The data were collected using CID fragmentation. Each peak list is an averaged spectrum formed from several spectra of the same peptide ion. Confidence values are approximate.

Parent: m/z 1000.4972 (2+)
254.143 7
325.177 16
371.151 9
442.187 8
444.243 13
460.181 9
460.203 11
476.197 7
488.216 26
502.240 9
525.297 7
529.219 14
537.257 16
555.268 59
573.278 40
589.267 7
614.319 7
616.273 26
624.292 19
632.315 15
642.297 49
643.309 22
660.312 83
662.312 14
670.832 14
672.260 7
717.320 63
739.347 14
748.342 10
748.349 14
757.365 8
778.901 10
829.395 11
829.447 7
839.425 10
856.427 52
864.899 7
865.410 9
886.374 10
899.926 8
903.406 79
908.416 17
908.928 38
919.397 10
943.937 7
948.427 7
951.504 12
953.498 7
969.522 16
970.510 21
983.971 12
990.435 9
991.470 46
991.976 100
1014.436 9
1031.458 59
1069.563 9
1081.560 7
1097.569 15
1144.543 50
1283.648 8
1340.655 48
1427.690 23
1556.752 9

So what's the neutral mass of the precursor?
It is 1998.980 Da, since (m/z − 1.00728) × 2 gives that value.

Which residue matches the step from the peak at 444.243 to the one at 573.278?
Measured gap 129.035 versus residue mass 129.043: a match to glutamate (E).

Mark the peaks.
488.216 -> y4, 616.273 -> y5, 717.320 -> y6, 903.406 -> y7, 1031.458 -> y8, 1144.543 -> y9, 1340.655 -> y11, 670.832 -> y11²⁺, 1427.690 -> y12, 1556.752 -> y13, 829.395 -> y14²⁺, 864.899 -> y15²⁺, 908.416 -> y16²⁺, 943.937 -> y17²⁺, 444.243 -> b5, 573.278 -> b6, 660.312 -> b7, 757.365 -> b8, 856.427 -> b9, 969.522 -> b10, 1097.569 -> b11, 1283.648 -> b12, 886.374 -> y7-NH3, 1014.436 -> y8-NH3, 662.312 -> y11-NH3²⁺, 899.926 -> y16-NH3²⁺, 254.143 -> b3-H2O, 325.177 -> b4-H2O, 555.268 -> b6-H2O, 642.297 -> b7-H2O, 739.347 -> b8-H2O, 951.504 -> b10-H2O, 908.928 -> b17-H2O²⁺, 632.315 -> a7, 1069.563 -> a11, 991.470 -> parent-H2O²⁺, 991.976 -> parent-NH3²⁺, 643.309 -> b7-H2O 13C, 865.410 -> y15²⁺ 13C

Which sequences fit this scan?
- LASATESPVLQWTQGHQF: confident, 99%

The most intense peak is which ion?
That peak, m/z 991.976, is parent-NH3²⁺: the whole peptide after loss of ammonia.

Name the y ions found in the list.
y4, y5, y6, y7, y8, y9, y11, y12, y13, y14, y15, y16 and y17.

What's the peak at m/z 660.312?
m/z: 660.312 | Ion: b7 | Description: the first 7 residues (LASATES), charge 1+